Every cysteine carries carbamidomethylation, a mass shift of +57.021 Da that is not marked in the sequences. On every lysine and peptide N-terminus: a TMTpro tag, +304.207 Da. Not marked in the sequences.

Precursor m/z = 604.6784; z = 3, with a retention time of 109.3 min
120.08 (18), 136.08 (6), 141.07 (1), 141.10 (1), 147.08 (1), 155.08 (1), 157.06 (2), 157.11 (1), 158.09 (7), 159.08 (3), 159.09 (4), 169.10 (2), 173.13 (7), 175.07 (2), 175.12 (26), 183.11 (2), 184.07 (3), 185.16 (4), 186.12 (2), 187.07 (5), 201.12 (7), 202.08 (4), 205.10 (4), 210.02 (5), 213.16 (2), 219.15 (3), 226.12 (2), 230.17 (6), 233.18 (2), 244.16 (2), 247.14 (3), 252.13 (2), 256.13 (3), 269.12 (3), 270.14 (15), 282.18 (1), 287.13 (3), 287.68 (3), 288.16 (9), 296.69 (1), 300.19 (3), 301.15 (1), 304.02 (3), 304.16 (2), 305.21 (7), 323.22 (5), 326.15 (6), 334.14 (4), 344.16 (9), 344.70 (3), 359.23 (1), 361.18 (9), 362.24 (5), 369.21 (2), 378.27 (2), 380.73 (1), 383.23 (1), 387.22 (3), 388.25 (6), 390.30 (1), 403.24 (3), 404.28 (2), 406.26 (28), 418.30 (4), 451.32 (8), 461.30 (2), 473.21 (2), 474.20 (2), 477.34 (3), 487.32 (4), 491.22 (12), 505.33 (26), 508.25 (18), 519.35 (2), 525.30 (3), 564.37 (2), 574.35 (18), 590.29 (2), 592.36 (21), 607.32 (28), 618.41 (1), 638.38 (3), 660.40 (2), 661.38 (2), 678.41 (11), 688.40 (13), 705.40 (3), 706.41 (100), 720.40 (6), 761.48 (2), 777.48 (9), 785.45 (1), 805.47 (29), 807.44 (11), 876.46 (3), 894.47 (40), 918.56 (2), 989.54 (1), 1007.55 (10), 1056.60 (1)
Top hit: TVSNVISSIVFGER
Chance of being right: 99%
Modified residues: only the fixed ones
Theoretical neutral mass: 1811.0114 Da
Mass error: +1.1 ppm
Share of listed intensity explained: 82%
Cleavages seen: 13 of 13
Precursor neutral mass: 1811.013 Da
Matched peaks:
y1 +R	175.12
y2 +E	304.16
y3 +G	361.18
y4 +F	508.25
y5 +V	607.32
y6 +I	720.40
y7 +S	807.44
y8 +S	894.47
y9 +I	1007.55
b1 +T	406.26
b2 +V	505.33
b3 +S	592.36
b4 +N	706.41
b5 +V	805.47
b6 +I	918.56
y1-H2O	157.11
y1-NH3	158.09
y2-NH3	287.13
y3-NH3	344.16
y4-NH3	491.22
y5-NH3	590.29
y8-H2O	876.46
y9-H2O	989.54
b2-H2O	487.32
b3-H2O	574.35
b4-H2O	688.40
a1	378.27
a2	477.34
a3	564.37
a4	678.41
a5	777.48
int(SS-CO)	147.08
int(SS-H2O)	157.06
int(GE-CO)	159.08
int(IS-CO)	173.13
int(SS)	175.07
int(IS-H2O)	183.11
int(SN-H2O)	184.07
int(VI-CO)	185.16
int(GE)	187.07
int(IS)	201.12
int(SN)	202.08
int(FG)	205.10
int(VI)	213.16
int(VF-CO)	219.15
int(VF)	247.14
int(ISS-H2O)	270.14
int(VIS-H2O)	282.18
int(ISS)	288.16
int(VIS)	300.19
int(VSN)	301.15
int(FGE)	334.14
int(VISS)	387.22
imm F	120.08
tag ion	305.21

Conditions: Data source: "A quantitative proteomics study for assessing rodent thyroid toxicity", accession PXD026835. Species: Rattus norvegicus. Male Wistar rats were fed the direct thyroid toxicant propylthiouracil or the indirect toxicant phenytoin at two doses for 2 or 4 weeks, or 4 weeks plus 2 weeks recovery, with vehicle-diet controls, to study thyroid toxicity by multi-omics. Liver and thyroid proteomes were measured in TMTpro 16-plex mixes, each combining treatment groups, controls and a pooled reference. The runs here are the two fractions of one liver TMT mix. Sample details: strain: Wistar (RjHan:WI), male; material: liver; fraction: 1. Enzyme: trypsin. Run on Q Exactive HF, fragmented with HCD.